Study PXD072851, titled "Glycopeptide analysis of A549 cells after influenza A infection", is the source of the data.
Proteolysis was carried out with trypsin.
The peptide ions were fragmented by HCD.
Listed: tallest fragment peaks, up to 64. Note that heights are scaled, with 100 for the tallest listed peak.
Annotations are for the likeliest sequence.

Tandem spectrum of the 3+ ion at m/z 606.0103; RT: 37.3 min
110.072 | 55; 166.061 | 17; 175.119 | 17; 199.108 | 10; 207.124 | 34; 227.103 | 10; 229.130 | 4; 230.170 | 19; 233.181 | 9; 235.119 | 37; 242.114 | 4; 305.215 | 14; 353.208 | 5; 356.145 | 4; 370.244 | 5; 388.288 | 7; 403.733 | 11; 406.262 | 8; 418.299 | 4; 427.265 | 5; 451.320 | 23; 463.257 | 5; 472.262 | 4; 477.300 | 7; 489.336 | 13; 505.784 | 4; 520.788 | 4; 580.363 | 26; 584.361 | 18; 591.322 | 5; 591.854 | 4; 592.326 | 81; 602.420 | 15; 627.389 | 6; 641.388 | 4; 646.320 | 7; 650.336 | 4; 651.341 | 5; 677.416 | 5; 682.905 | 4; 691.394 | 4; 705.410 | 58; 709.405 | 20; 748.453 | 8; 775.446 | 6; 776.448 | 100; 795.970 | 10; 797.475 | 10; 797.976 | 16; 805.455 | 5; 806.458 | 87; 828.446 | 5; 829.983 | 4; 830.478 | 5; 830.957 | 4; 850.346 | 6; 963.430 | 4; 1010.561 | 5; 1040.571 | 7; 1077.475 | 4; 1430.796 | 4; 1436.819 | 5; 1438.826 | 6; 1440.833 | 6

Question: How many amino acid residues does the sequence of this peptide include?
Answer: Residues: 11.

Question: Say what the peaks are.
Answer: imm. H (110.072); PE-CO internal (199.108); PH-CO internal (207.124); PE internal (227.103); PH internal (235.119); tag ion (305.215); PEE internal (356.145); y4++ (403.733); b1 (406.262); y1 (451.320); y5-H2O++ (463.257); y5++ (472.262); b2 (477.300); b7++ (505.784); y6++ (520.788); y2 (580.363); b3 (592.326); a4 (677.416); y3-H2O (691.394); b4 (705.410); y3 (709.405); a5 (748.453); b5 (776.448); y4 (806.458); b7 (1010.561); y6 (1040.571)

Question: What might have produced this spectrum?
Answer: (tmtpro)-TADLAPHPEEK(tmtpro)
Probability: 99%
Other contenders: none close

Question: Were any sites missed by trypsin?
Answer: No, none.

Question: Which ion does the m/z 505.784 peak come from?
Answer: m/z 505.784 is identified as b7++, representing the first 7 residues (TADLAPH), charge 2+.